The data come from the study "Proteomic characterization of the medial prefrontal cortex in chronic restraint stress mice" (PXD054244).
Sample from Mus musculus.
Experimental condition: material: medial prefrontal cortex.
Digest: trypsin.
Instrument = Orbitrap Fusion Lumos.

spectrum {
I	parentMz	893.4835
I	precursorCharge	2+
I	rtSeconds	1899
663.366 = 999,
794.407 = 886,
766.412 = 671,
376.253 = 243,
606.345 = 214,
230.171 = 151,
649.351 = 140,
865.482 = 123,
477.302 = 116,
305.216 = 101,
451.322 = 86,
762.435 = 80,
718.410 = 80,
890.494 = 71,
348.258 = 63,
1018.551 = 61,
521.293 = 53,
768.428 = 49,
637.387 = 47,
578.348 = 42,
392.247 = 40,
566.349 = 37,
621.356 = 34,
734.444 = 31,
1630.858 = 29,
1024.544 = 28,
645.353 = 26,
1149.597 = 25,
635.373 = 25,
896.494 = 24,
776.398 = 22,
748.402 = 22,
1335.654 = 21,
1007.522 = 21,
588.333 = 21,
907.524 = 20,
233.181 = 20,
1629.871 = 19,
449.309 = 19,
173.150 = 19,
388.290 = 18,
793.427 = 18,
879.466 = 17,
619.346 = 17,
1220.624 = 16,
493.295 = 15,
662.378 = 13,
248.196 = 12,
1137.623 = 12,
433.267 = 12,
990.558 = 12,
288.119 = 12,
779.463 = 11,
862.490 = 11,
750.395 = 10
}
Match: [+304.2071]-SEQIQQMADK[+304.2071] (high, 90%)
Molecular formula: C63[13C]14H130N16[15N]4O25S
Calculated mass: 1784.9588 Da
Precursor mass error: -3.5 ppm
Backbone bonds with an ion: 9 of 9
Peak assignments: y1 451.32 | y2 566.35 | y3 637.39 | y4 768.43 | y5 896.49 | y6 1024.54 | y7 1137.62 | b1 392.25 | b2 521.29 | b3 649.35 | b4 762.44 | b5 890.49 | b6 1018.55 | b7 1149.60 | b8 1220.62 | b9 1335.65 | y5-NH3 879.47 | y6-NH3 1007.52 | a2 493.30 | a3 621.36 | a4 734.44 | a6 990.56 | cleaved tag 305.22